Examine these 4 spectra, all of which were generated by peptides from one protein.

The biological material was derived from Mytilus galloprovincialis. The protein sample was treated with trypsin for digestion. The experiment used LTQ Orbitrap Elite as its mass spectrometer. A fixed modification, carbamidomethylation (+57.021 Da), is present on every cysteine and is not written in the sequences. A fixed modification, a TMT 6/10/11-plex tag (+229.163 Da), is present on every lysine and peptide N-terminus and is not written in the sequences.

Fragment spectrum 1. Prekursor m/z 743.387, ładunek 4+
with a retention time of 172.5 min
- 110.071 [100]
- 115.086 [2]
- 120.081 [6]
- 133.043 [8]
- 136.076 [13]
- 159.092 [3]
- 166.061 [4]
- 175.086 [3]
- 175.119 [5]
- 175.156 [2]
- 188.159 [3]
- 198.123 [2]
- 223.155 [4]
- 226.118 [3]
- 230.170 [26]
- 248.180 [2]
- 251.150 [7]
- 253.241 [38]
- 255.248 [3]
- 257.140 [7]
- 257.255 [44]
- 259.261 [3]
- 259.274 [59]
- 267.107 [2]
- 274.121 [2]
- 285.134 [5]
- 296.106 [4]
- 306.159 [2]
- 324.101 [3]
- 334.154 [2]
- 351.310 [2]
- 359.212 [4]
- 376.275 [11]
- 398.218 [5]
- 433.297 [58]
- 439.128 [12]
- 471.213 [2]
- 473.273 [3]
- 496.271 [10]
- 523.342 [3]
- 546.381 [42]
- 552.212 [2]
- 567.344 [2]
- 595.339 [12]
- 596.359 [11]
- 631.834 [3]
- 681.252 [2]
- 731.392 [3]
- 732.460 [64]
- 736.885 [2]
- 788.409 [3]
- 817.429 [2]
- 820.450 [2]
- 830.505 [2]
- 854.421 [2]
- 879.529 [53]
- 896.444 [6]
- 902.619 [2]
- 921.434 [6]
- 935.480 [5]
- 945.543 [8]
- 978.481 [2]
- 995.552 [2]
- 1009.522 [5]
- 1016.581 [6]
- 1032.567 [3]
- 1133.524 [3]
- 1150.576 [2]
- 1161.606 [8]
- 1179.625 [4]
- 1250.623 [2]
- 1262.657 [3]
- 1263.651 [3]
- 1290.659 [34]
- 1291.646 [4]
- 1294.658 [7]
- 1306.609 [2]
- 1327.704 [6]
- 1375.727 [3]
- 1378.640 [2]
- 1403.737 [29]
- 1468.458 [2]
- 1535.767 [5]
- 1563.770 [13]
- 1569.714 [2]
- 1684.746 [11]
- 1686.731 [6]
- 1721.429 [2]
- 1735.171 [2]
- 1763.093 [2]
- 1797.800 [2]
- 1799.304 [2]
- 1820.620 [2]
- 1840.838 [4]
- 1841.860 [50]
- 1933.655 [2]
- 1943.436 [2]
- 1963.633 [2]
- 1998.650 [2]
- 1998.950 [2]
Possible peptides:
1. KNEDSEELCYDLHFWIGK (confidence 99%)
Fragment matches: imm H = 110.071 | y4 = 732.460 | y2 = 433.297 | y5 = 879.529 | b11 = 1841.860 | y3 = 546.381 | b7 = 1290.659 | b8 = 1403.737 | tag ion = 230.170 | b9 = 1563.770 | imm Y = 136.076 | internal CYD = 439.128 | y1 = 376.275 | b4 = 945.543 | b6 = 1161.606 | imm C(cam) = 133.043 | internal LH = 251.150 | internal HF-CO = 257.140 | imm F = 120.081 | y6 = 1016.581 | b11(2+) = 921.434 | a9 = 1535.767 | internal LHF = 398.218 | internal HF = 285.134 | internal LH-CO = 223.155 | internal CY-CO = 296.106 | imm W = 159.092 | b5 = 1032.567 | a7 = 1262.657 | a7+i = 1263.651 | b4(2+) = 473.273 | internal CY = 324.101 | b3 = 830.505 | internal LC = 274.121 | internal HFW = 471.213 | internal FW = 334.154 | internal LCYD = 552.212 | internal FW-CO = 306.159

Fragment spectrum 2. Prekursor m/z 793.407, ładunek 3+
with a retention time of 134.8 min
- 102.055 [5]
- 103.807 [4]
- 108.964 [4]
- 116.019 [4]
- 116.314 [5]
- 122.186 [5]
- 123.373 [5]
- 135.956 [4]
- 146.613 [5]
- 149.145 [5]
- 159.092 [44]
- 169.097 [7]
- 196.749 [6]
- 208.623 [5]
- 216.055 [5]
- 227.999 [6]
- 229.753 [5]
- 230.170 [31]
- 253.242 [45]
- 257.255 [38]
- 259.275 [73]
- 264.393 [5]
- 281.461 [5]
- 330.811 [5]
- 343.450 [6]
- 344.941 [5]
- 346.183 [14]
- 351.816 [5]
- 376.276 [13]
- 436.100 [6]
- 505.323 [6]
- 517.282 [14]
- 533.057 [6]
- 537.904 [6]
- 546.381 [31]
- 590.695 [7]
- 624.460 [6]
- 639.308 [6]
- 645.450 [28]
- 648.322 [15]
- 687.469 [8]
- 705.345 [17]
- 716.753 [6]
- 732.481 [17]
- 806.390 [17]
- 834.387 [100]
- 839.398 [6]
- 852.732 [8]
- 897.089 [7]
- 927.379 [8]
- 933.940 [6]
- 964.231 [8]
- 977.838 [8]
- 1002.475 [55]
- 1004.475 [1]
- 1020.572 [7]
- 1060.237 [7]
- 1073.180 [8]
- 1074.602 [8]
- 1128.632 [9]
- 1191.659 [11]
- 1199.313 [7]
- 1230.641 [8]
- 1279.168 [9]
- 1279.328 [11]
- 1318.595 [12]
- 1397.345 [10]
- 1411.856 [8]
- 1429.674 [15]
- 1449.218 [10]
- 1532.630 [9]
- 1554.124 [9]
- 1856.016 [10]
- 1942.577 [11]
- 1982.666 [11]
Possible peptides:
1. ESAMGEPAWEGSGQSVGLK (confidence 99%)
Fragment matches: b6 = 834.387 | b8 = 1002.475 | imm W = 159.092 | tag ion = 230.170 | y3 = 546.381 | y4 = 645.450 | y5 = 732.481 | a6 = 806.390 | b5 = 705.345 | b4 = 648.322 | b3 = 517.282 | y1 = 376.276 | imm E = 102.055

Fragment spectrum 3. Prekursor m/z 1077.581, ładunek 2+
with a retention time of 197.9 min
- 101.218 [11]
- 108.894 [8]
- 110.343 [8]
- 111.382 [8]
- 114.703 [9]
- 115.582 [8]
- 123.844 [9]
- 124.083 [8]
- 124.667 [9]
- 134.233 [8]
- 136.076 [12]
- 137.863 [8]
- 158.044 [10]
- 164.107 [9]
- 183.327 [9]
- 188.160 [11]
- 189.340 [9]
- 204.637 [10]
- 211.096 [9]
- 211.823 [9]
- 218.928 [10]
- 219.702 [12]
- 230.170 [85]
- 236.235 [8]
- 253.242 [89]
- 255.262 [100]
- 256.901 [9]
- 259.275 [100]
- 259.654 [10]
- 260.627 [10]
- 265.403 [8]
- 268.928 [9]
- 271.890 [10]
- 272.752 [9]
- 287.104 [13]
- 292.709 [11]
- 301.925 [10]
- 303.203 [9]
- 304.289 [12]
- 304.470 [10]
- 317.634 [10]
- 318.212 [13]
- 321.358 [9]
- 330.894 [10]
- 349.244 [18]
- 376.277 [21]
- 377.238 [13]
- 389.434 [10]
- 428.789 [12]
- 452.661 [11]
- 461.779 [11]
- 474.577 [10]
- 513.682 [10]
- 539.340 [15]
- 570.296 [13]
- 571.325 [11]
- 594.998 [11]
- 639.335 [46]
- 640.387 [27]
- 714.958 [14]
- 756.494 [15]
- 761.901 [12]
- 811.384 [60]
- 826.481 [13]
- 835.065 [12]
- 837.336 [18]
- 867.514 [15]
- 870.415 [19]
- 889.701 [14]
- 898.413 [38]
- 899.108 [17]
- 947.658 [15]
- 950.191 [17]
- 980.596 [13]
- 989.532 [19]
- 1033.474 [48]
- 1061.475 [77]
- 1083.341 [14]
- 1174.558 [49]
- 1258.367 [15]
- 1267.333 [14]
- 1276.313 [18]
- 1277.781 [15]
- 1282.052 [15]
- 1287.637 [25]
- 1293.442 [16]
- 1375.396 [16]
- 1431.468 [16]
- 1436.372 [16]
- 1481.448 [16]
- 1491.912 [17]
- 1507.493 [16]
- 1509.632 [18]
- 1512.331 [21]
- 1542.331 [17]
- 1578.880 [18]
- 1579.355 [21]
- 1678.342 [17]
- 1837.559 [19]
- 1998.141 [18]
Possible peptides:
1. FFDGDSYIILNTYK (confidence 99%)
Fragment matches: tag ion = 230.170 | b7 = 1061.475 | b5 = 811.384 | b8 = 1174.558 | b3 = 639.335 | b6 = 898.413 | y3 = 640.387 | b9 = 1287.637 | y1 = 376.277 | a6 = 870.415 | a1 = 349.244 | y2 = 539.340 | y5 = 867.514 | b1 = 377.238 | y6 = 980.596 | imm Y = 136.076

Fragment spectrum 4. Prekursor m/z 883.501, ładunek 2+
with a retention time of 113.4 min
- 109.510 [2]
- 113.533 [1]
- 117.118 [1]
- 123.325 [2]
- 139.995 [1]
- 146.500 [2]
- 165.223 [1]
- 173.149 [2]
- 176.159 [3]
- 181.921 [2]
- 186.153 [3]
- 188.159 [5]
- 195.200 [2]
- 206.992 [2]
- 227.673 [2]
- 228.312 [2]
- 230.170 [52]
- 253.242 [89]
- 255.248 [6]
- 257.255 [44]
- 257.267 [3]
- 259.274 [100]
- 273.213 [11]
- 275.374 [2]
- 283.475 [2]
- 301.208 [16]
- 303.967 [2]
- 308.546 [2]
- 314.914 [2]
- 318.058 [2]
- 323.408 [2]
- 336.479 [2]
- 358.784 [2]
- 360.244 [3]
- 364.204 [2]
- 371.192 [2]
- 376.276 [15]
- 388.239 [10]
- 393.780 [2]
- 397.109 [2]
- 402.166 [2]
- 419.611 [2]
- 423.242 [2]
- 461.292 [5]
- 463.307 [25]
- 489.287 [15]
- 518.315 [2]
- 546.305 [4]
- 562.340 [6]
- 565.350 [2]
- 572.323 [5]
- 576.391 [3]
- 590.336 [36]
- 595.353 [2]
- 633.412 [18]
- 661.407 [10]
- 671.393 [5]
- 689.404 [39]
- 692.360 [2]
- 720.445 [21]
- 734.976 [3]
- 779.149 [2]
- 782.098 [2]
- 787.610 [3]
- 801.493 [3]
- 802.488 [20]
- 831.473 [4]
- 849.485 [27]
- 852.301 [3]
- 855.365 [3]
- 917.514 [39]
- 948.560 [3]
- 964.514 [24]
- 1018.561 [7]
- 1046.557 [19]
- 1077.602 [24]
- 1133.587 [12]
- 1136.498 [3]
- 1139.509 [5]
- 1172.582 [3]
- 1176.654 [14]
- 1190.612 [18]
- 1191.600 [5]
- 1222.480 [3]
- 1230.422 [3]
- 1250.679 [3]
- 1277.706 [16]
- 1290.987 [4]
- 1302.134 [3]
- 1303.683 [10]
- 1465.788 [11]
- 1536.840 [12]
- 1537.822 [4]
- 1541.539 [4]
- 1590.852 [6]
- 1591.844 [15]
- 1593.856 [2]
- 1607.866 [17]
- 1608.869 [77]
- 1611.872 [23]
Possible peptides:
1. ASTTVLDESGISK (confidence 99%)
Fragment matches: tag ion = 230.170 | b5 = 689.404 | b7 = 917.514 | b4 = 590.336 | y6 = 849.485 | y2 = 463.307 | y7 = 964.514 | y8 = 1077.602 | y5 = 720.445 | b6 = 802.488 | b8 = 1046.557 | y4 = 633.412 | b10 = 1190.612 | y10 = 1277.706 | b1 = 301.208 | b3 = 489.287 | y1 = 376.276 | b9 = 1133.587 | y12 = 1465.788 | a1 = 273.213 | b2 = 388.239 | a5 = 661.407 | b11 = 1303.683 | a8 = 1018.561 | a4 = 562.340 | b5-H2O = 671.393 | a3 = 461.292 | b4-H2O = 572.323 | y6-H2O = 831.473 | y3 = 576.391 | a2 = 360.244

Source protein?
Actin-modulator (MGAL_10B082711, A0A8B6HGI4).

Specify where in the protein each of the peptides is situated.
ESAMGEPAWEGSGQSVGLK (31-49), FFDGDSYIILNTYK (69-82), KNEDSEELCYDLHFWIGK (83-100), ASTTVLDESGISK (234-246).

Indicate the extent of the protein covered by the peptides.
Coverage 17% (64/367 residues).